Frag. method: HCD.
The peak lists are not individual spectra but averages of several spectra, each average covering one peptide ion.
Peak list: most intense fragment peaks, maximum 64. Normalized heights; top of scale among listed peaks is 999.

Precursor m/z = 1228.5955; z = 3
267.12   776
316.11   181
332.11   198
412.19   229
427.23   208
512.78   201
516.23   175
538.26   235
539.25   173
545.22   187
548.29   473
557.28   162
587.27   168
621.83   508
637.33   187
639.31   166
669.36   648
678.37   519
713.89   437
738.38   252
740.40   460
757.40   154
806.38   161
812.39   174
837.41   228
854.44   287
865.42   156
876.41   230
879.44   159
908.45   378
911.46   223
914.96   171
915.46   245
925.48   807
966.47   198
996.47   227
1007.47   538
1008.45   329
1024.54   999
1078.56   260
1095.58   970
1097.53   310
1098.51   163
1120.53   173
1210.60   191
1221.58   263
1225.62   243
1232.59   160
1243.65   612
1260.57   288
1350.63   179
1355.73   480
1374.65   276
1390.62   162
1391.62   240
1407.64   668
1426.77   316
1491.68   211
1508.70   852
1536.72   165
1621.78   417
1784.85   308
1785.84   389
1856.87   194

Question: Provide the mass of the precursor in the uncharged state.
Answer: The neutral mass is 3682.765 Da, from (m/z − 1.00728) × 3.

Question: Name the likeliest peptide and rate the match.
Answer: LGGAQEIANAVAFLASDEAAYITGETLHVNGGMYMV [high]

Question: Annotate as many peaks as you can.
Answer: 316.11 -> internal DEA, 332.11 -> internal SDE, 412.19 -> y3, 427.23 -> b5, 538.26 -> b6-H2O, 539.25 -> b6-NH3, 669.36 -> b7, 740.40 -> b8, 837.41 -> b9-NH3, 854.44 -> b9, 908.45 -> b10-NH3, 925.48 -> b10, 1024.54 -> b11, 1078.56 -> b12-NH3, 1095.58 -> b12, 1120.53 -> y10, 1221.58 -> y11, 1225.62 -> b13-NH3, 1350.63 -> y12, 1355.73 -> b14, 1390.62 -> y13-NH3, 1391.62 -> y13-NH3 iso1, 1407.64 -> y13, 1426.77 -> b15, 1491.68 -> y14-NH3, 1508.70 -> y14, 1621.78 -> y15, 1784.85 -> y16, 1785.84 -> y35++

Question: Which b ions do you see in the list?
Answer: b5, b7, b8, b9, b10, b11, b12, b14 and b15.